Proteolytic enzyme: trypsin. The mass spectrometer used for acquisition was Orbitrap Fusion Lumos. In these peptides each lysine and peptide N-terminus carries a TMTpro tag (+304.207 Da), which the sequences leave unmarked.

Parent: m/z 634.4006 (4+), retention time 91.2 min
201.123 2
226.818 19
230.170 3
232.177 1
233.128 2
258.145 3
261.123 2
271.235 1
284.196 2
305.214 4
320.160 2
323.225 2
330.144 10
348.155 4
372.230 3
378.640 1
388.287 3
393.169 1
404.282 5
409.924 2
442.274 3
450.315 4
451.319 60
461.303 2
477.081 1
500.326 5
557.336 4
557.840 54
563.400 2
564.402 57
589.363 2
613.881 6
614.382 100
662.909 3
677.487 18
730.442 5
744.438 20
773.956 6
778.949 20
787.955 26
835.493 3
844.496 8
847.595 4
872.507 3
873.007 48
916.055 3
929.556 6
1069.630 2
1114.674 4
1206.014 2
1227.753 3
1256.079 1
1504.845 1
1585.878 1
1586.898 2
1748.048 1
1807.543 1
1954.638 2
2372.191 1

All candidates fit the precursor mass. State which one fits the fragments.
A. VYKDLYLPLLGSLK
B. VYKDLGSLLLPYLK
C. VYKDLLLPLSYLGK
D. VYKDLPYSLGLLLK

Choice D, VYKDLPYSLGLLLK. Match counts for b and y ions: 8 for A, 8 for B, 7 for C and 16 for D.

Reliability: secure
Annotated peaks:
614.382 → b5 2+
451.319 → y1
564.402 → y2
557.840 → b4 2+
873.007 → b10 2+
787.955 → b8 2+
778.949 → b8-H2O 2+
744.438 → b7 2+
677.487 → y3
330.144 → internal-PYS-H2O
844.496 → b9 2+
929.556 → b11 2+
500.326 → b3 2+
404.282 → b1
1114.674 → b4
305.214 → intact tag
348.155 → internal-PYS
847.595 → y5
662.909 → b6 2+
258.145 → internal-SLG
835.493 → b9-H2O 2+
1227.753 → b5
261.123 → internal-PY
284.196 → internal-LGL
233.128 → internal-PY-CO
201.123 → internal-SL